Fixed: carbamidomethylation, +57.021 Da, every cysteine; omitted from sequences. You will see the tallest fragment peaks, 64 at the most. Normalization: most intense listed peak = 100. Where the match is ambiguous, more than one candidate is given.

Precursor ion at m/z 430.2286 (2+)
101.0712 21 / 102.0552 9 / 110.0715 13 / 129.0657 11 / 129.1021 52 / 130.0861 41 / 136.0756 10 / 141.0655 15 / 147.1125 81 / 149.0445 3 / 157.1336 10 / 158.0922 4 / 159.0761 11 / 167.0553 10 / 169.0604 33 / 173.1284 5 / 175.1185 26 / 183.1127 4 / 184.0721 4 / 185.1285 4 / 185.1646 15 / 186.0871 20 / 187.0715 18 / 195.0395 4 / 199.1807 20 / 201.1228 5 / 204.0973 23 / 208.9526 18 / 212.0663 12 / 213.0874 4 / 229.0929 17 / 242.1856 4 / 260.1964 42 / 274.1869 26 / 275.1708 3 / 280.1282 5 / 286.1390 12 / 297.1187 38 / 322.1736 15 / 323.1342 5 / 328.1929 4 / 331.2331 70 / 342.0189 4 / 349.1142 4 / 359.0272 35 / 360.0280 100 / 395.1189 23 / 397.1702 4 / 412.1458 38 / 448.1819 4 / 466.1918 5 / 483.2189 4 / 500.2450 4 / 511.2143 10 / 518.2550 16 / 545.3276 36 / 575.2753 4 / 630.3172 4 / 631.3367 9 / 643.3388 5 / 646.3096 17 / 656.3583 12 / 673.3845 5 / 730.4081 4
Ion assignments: Imm-Q at 101.0712, a1+ at 102.0552, y1-H2O+ at 129.1021, y1-NH3+ at 130.0861, y1+ at 147.1125, internal AL-CO at 157.1336, internal GQ-CO at 158.0922, a2+ at 159.0761, b2-H2O+ at 169.0604, internal AL at 185.1285, internal GQ at 186.0871, b2+ at 187.0715, y2-H2O+ at 242.1856, y2+ at 260.1964, internal DVA at 286.1390, b3-H2O+ at 297.1187, y6-H2O++ at 328.1929, y3+ at 331.2331, b4-H2O+ at 412.1458, b5-H2O+ at 511.2143, y5+ at 545.3276, y6-NH3+ at 656.3583, y6+ at 673.3845, y7+ at 730.4081
Possible sequences:
1) EGQDVALK	very high
Mods: none | Formula: C36H62N10O14 | Calculated monoisotopic mass: 858.4447 Da | Error: -2.4 ppm | Bond coverage: 6 of 7 | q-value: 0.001 | Precursor neutral mass: 858.443 Da | Order taken from the database: D4-V5

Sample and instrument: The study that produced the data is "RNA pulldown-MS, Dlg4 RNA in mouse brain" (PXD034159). Derived from Mus musculus. Conditions of this sample: material: brain lysate; extract: RNA pulldown eluate (biotin elution). The enzyme used for digestion was trypsin. The spectra were recorded on Q Exactive HF.